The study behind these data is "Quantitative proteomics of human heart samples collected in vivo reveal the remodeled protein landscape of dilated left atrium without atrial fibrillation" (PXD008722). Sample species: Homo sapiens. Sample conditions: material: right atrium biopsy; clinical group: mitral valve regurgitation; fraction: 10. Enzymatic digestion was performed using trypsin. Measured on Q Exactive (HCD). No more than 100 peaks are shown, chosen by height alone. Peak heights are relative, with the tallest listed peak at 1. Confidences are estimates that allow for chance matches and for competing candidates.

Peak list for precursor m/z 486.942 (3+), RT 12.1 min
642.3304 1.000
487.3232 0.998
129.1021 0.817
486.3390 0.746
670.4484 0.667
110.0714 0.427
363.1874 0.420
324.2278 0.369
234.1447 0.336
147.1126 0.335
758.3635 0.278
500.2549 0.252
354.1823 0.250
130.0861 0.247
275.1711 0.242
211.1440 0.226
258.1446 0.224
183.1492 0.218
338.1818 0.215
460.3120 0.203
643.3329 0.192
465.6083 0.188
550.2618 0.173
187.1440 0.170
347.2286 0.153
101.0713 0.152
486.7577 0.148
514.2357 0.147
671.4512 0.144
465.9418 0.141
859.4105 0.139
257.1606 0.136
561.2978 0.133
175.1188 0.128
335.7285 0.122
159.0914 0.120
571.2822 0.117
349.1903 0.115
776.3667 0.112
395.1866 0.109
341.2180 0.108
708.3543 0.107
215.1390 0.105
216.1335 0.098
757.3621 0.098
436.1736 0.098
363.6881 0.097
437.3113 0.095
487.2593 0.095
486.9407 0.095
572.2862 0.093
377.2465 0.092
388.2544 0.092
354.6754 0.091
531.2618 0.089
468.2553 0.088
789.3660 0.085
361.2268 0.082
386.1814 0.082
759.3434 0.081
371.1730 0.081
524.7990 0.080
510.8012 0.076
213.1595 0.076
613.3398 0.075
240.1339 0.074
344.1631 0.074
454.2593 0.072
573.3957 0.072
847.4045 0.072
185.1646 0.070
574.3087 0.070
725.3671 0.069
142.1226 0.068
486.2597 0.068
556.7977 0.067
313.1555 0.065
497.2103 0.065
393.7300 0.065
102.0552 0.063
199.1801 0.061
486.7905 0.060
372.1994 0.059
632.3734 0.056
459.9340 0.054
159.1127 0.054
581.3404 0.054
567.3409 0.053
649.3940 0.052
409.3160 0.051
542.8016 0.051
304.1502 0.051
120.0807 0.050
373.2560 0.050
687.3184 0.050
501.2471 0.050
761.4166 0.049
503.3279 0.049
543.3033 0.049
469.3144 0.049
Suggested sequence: GGRENKM(+15.99)PILISK, probability 99%
Modified residues: oxidation on M7
Elemental formula: C62H111N19O19S
Theoretical neutral mass: 1457.8024 Da
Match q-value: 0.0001
Source protein: Alpha-1-syntrophin (SNTA1, Q13424)
Protein positions: 104-116
Organism: Homo sapiens
Precursor neutral mass: 1457.804 Da
Stretches of unproven order: G1-N5
Peak labels:
mz,ion
102.0552,immonium E
129.1021,y_1-18
130.0861,y_1-17
147.1126,y_1
216.1335,y_2-18
234.1447,y_2
313.1555,b_6-17^2+
324.2278,int. PIL
335.7285,y_6^2+
347.2286,y_3
386.1814,b_7-18^2+
395.1866,b_7^2+
437.3113,int. PILI
460.3120,y_4
465.6083,precursor-64^3+
465.9418,precursor-64^3+ M+1
486.9407,precursor^3+
497.2103,b_5-17
500.2549,b_9^2+
514.2357,b_5
556.7977,b_10^2+
573.3957,y_5
613.3398,b_11^2+
642.3304,b_6
643.3329,b_6 M+1
670.4484,y_6
671.4512,y_6 M+1
725.3671,b_7-64
789.3660,b_7